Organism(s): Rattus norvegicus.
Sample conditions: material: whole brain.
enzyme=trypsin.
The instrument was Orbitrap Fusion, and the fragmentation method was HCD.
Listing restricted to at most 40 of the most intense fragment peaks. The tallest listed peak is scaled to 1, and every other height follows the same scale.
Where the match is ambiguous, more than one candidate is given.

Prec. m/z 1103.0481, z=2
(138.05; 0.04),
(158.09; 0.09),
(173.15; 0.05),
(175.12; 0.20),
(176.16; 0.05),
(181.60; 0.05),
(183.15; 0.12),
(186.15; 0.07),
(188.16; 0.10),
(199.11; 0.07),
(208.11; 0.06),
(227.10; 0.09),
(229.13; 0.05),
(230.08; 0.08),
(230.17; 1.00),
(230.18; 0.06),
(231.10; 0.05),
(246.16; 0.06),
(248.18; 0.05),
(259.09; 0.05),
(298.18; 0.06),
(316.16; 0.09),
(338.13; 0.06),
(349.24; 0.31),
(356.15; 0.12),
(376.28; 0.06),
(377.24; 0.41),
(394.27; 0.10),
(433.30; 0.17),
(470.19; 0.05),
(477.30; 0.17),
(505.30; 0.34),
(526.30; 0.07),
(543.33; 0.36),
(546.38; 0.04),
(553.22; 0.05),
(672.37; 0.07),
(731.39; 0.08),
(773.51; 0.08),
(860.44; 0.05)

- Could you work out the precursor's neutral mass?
  Neutral mass = 2 × (m/z − 1.00728) = 2204.082 Da.

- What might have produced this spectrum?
  (+229.16)-FQPEENTVETEEPLSAR
Estimated probability: 99%
Next best: none

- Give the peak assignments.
  158.09 y1-17; 175.12 y1; 199.11 int. PE-28; 227.10 int. PE; 229.13 y2-17; 230.17 tag ion; 231.10 int. ET; 246.16 y2; 259.09 int. EE; 298.18 int. PLS; 316.16 y3-17; 338.13 int. PEE-18; 349.24 a1; 356.15 int. PEE; 377.24 b1; 470.19 int. PEEN; 477.30 a2; 505.30 b2; 526.30 y5-17; 543.33 y5; 672.37 y6; 731.39 b4; 860.44 b5

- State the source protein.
  GRAM domain containing 4 (Gramd4, A0ABK0L2H7), residues 297 to 313.